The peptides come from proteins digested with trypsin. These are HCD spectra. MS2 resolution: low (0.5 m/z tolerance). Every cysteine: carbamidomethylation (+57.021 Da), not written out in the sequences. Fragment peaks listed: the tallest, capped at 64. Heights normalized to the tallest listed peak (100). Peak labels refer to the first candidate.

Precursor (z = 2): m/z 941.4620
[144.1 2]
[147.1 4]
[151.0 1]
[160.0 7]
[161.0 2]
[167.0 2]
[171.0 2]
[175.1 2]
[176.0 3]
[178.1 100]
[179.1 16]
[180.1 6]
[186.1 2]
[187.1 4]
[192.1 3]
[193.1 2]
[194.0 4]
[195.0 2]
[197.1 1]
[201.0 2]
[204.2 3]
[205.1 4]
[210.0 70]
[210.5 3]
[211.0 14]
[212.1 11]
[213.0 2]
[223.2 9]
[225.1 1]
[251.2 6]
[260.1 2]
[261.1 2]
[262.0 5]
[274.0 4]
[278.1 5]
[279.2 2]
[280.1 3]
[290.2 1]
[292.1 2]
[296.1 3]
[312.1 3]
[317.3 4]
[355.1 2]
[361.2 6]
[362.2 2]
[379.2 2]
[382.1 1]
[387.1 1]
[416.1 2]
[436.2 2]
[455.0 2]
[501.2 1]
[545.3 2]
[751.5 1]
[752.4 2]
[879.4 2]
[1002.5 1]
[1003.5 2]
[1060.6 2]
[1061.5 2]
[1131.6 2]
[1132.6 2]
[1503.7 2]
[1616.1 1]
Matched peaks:
ion	m/z
y1	147.1
a2	223.2
b2	251.2
y2	260.1
y3	317.3
b3-H2O	361.2
y5	545.3
b9	879.4
y11	1131.6
y11 isotope	1132.6
y15	1503.7
Best match: HLQGSLDAGEEAEEVGLK
Chance of being right: 0.90
Also possible: none found
Modifications: none
Monoisotopic mass: 1880.9116 Da
Cleavages seen: 8 of 17
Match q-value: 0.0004
Order taken from the database: H1-L2, G4-D7, A8-G9, E10-E13, E14-V15